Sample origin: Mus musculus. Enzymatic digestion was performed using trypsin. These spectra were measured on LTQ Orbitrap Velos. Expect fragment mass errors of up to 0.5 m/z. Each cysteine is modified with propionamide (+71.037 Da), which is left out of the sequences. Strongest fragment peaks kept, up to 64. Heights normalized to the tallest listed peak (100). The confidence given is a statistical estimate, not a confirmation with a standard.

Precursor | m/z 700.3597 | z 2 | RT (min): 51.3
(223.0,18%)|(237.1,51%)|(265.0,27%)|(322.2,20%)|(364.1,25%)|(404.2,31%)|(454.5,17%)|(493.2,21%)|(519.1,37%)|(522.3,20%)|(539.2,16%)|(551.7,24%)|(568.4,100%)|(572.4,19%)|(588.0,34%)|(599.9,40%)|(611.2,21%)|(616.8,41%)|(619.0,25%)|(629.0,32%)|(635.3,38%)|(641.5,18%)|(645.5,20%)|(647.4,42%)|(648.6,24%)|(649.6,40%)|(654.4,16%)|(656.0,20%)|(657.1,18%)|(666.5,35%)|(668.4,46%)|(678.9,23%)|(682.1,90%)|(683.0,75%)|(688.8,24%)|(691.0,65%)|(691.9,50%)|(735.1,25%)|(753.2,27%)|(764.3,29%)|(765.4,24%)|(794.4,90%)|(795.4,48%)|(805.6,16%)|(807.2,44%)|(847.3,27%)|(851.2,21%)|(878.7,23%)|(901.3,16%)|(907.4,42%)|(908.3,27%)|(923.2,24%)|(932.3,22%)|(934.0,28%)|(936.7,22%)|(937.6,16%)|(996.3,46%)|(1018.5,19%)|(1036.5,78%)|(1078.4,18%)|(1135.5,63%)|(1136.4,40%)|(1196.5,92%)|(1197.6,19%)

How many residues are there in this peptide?
A total of 12 residues.

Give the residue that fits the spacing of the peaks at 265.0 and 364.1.
The peaks are 99.1 apart, matching valine (V) with residue mass 99.1.

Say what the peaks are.
404.2: y4 | 519.1: y5 +D | 647.4: y6 +K | 794.4: y7 +F | 907.4: y8 +L | 1036.5: y9 +E | 1135.5: y10 +V | 568.4: y10++ | 649.6: y11++ +Y | 265.0: b2 +TY | 364.1: b3 +V | 493.2: b4 +E | 753.2: b6 +LF | 996.3: b8 +KD | 1196.5: b10 +AE | 237.1: a2 | 691.0: parent-H2O++ | 795.4: y7 M+1 | 908.3: y8 M+1 | 1136.4: y10 M+1 | 1197.6: b10 M+1

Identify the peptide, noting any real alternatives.
TYVELFKDAEGK [0.99]